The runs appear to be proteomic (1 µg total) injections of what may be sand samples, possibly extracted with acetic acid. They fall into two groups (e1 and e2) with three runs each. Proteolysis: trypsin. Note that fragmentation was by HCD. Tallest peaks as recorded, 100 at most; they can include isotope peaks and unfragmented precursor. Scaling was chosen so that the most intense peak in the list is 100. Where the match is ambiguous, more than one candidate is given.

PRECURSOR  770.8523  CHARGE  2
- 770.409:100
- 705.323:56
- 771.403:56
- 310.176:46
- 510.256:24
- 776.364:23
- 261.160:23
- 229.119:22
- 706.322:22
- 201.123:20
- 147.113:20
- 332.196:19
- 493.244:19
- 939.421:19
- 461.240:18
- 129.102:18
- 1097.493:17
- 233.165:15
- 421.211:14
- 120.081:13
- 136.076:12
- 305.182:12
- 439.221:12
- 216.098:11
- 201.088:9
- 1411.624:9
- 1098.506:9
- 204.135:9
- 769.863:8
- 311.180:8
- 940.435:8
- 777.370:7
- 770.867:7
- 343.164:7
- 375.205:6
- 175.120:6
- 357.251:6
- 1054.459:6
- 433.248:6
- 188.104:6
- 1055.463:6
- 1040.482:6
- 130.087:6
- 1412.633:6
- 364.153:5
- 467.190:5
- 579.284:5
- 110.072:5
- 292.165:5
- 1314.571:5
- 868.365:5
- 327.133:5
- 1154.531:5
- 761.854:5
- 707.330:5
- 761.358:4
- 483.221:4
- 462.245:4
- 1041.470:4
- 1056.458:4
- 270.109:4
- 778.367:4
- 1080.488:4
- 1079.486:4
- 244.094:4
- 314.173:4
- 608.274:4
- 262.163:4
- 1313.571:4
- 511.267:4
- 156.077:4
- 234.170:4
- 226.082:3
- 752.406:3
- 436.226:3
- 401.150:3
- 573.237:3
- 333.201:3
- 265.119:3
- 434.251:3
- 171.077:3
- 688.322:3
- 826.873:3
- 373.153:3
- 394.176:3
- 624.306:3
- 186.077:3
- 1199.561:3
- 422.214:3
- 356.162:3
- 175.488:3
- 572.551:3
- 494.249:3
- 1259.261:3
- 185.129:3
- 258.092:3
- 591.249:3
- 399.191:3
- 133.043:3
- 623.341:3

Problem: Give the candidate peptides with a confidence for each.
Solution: VENTGTYAPDGMTGK - 0.99

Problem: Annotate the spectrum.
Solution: 147.113 -> y1 | 204.135 -> y2 | 305.182 -> y3 | 436.226 -> y4 | 493.244 -> y5 | 608.274 -> y6 | 705.323 -> y7 | 776.364 -> y8 | 939.421 -> y9 | 1040.482 -> y10 | 1097.493 -> y11 | 229.119 -> b2 | 343.164 -> b3 | 129.102 -> y1-H2O | 130.087 -> y1-NH3 | 591.249 -> y6-NH3 | 1079.486 -> y11-H2O | 1080.488 -> y11-NH3 | 483.221 -> b5-H2O | 201.123 -> a2 | 270.109 -> PDG internal | 401.150 -> PDGM internal | 136.076 -> imm. Y | 494.249 -> y5 iso1 | 706.322 -> y7 iso1 | 707.330 -> y7 iso2 | 777.370 -> y8 iso1 | 778.367 -> y8 iso2 | 1098.506 -> y11 iso1